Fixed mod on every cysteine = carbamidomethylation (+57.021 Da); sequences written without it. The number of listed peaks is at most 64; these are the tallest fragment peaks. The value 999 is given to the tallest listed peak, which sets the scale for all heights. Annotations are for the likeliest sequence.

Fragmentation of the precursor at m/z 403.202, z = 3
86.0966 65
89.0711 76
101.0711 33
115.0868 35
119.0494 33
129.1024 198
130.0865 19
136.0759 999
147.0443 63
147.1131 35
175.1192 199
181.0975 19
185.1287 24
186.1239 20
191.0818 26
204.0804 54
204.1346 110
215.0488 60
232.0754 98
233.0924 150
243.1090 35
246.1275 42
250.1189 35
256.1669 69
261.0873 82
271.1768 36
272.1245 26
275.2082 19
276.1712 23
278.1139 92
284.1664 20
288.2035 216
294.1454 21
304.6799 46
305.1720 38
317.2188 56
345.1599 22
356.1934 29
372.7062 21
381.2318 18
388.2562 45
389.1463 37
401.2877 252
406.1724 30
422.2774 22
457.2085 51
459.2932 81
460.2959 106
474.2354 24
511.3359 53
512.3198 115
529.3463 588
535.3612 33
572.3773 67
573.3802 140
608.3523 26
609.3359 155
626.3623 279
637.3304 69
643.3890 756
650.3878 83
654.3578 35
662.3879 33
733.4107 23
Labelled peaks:
y1	175.1192
y2	288.2035
y3	401.2877
y4	529.3463
y5	643.3890
y2-NH3	271.1768
y4-H2O	511.3359
y4-NH3	512.3198
y5-NH3	626.3623
internal-INQ	356.1934
immonium L/I	86.0966
immonium Q	101.0711
Best match: (+42.01)-MPT(+79.97)INQLIR
Est. probability: 99%
Runners-up: none found
Molecular formula: C49H87N14O17PS
Intensity explained: 41%
Backbone bonds with an ion: 5 of 8

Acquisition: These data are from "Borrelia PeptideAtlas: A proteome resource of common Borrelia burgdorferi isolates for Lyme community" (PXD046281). The sample material stems from Borreliella burgdorferi. Experimental condition: run type: fraction series; strain: B31-5A4; extract: total proteome, high pH reversed-phase fractionation; fraction: fraction 4.